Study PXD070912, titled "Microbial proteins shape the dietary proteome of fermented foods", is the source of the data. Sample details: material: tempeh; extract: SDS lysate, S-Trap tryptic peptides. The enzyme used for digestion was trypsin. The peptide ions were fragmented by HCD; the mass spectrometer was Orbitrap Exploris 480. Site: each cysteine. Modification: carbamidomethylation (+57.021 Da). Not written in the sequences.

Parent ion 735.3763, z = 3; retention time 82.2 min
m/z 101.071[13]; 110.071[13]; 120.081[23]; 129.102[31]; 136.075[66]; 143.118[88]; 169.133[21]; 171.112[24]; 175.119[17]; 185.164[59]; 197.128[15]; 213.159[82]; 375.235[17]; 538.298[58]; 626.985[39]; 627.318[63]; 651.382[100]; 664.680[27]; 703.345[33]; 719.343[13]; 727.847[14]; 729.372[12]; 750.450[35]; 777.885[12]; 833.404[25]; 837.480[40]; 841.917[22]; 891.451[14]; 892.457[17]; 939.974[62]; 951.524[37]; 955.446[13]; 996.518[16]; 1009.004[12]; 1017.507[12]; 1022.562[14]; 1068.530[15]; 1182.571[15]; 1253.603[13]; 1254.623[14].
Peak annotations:
mz,ion
110.071,H immonium
136.075,Y immonium
143.118,a2
171.112,b2
175.119,y1
185.164,internal-VI-CO
213.159,internal-VI
375.235,y3
538.298,y4
651.382,y5
727.847,b13++
729.372,p-H2O+++
750.450,y6
837.480,y7
892.457,y15++
951.524,y8
955.446,b8
1009.004,y17-NH3++
1017.507,y17++
1022.562,y9
1068.530,b9
1182.571,b10
1253.603,b11
Putative peptide: GIYSPHWNLNANSVIYVTR
Conf.: secure, 99%
Formula: C101H150N28O28 | Precursor neutral mass: 2203.107 Da